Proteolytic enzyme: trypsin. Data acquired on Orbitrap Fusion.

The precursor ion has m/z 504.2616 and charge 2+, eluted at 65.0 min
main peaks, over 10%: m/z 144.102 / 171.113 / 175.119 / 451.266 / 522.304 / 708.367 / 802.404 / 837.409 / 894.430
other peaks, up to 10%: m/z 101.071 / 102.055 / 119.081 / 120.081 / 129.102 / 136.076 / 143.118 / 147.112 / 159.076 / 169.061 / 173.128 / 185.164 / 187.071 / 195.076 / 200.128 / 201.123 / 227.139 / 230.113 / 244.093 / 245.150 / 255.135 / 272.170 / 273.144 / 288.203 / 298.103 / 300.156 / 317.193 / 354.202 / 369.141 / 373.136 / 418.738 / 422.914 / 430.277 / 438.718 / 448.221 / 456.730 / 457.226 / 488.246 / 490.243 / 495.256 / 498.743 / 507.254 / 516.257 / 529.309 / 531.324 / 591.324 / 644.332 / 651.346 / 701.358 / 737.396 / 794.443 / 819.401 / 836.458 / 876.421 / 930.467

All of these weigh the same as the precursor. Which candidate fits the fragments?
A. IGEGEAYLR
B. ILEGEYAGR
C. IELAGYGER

A - IGEGEAYLR. Counting the matched b and y ions gives 10 for A, 2 for B and 2 for C.

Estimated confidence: 99%
What each peak is: y1 at 175.119, y2 at 288.203, y3 at 451.266, y4 at 522.304, y5 at 651.346, y6 at 708.367, y7 at 837.409, y8 at 894.430, b2 at 171.113, b3 at 300.156, y7-H2O at 819.401, y8-H2O at 876.421, y8-H2O^2+ at 438.718, a2 at 143.118, prec-H2O^2+ at 495.256, GE-CO internal at 159.076, GE-H2O internal at 169.061, GE internal at 187.071, GEG internal at 244.093, GEGE internal at 373.136, E immonium at 102.055, Y immonium at 136.076